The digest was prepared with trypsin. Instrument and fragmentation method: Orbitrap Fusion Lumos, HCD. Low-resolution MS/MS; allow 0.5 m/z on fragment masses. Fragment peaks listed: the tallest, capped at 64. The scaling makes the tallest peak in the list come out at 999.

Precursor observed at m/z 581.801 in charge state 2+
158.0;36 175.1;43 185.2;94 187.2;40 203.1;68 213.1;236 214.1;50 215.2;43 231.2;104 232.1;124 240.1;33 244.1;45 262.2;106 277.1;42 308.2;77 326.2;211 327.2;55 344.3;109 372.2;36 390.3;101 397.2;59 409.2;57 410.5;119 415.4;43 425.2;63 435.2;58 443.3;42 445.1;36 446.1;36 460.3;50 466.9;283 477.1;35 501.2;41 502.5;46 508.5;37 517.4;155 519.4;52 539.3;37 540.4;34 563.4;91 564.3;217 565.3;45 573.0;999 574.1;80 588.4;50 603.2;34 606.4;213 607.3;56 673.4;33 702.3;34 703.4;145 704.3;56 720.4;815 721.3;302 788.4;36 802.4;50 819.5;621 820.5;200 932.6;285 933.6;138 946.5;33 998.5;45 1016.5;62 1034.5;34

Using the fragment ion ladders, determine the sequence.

The precursor at m/z 581.801, charge 2+, has a neutral mass of 1161.587 Da.

y ladder as read from the C-terminus, with water plus a proton (19.018) as the base:
y2 262.2: +243.2 = possibly D + K/Q, or E + N, or G + W, or R + S (order not shown)
y3 390.3: +128.1 = K/Q
y4 519.4: +129.1 = E
y5 606.4: +87.0 = S
y6 720.4: +114.0 = N
y7 819.5: +99.1 = V
y8 932.6: +113.1 = L/I
Remainder from the last y ion to MH+: 230.0 = possibly D + D, or E + T, or M + V (order not shown)

The b series is read from the N-terminus and starts from a proton (1.007):
b2 231.2: +230.2 = possibly D + D, or E + T, or M + V (order not shown)
b3 344.3: +113.1 = L/I
b4 443.3: +99.0 = V
b ion 1016.5: +573.2 = unidentified residues
The gap from the last b ion to the whole peptide (MH+, less water) is 128.1, which corresponds to K/Q

b 1016.5 plus y 262.2 differs from the neutral mass plus two protons by 115.1 = D

So far the sequence reads <gap 230.2>LVNSE(K/Q)D(K/Q), with masses in place of the unread parts. I and L are not distinguished.

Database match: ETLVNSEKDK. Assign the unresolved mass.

ET weighs 230.090, for the gap of 230.2.
Total: 1161.588 Da calculated, 1161.587 Da from the precursor.

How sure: 99%
Fragment ions: p-H2O²⁺ 573.0; y6 720.4; y7 819.5; y6 isotope 721.3; y8 932.6; y8²⁺ 466.9; b2-H2O 213.1; y5 606.4; b3-H2O 326.2; y7 isotope 820.5; y9²⁺ 517.4; y6-NH3 703.4; y8 isotope 933.6; y7²⁺ 410.5; b3 344.3; y2 262.2; b2 231.2; y3 390.3; a2 203.1; b9 1016.5; y6-NH3 isotope 704.3; y5 isotope 607.3; y4 519.4; y5-H2O 588.4; y7-NH3 802.4; y2-H2O 244.1; b9-H2O 998.5; a4 415.4; b4 443.3; b5-H2O 539.3; y3-H2O 372.2; y6-H2O 702.3